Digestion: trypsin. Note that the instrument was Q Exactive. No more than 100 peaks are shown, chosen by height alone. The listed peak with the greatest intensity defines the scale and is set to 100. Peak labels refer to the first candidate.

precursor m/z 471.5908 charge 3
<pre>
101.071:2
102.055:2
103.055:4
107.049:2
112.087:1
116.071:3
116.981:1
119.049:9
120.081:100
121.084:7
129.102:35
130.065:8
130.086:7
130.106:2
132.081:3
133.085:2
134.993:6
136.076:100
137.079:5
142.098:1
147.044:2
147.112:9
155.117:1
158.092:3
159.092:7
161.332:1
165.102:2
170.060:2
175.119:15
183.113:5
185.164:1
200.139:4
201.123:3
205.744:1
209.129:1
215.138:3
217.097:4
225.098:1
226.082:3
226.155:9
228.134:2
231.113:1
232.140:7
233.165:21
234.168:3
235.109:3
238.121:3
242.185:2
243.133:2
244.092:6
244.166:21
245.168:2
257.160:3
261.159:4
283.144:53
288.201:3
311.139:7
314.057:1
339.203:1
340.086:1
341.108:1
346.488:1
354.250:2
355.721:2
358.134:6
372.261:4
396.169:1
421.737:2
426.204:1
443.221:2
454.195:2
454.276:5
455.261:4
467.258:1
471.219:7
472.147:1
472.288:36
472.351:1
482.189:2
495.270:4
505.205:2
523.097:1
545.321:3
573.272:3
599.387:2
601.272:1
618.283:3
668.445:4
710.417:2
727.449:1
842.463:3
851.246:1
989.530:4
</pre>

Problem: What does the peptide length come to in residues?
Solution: The peptide is 11 residues long.

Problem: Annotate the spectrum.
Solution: 120.081 [immonium F], 136.076 [immonium Y], 283.144 [a2], 129.102 [y1-H2O], 244.166 [y2], 233.165 [int(FI-CO)], 147.112 [y1], 226.155 [y2-H2O], 311.139 [b2], 471.219 [int(DQNL)], 130.086 [y1-NH3], 121.084 [immonium F 13C], 358.134 [int(DQN)], 244.092 [int(DQ)], 137.079 [immonium Y 13C], 200.139 [int(NL-CO)], 372.261 [y3], 495.270 [y8 2+], 989.530 [y8], 261.159 [int(FI)], 234.168 [int(FI-CO) 13C], 842.463 [y7], 242.185 [int(LK)], 228.134 [int(NL)], 101.071 [immonium Q], 421.737 [y7 2+], 130.106 [y1-H2O 13C], 710.417 [y6-NH3], 354.250 [y3-H2O], 245.168 [y2 13C], 505.205 [int(FDQN)], 599.387 [y5], 727.449 [y6]

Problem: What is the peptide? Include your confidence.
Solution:
- YFIFDQNLKPK | 0.99

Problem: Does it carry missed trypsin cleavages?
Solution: Zero missed sites.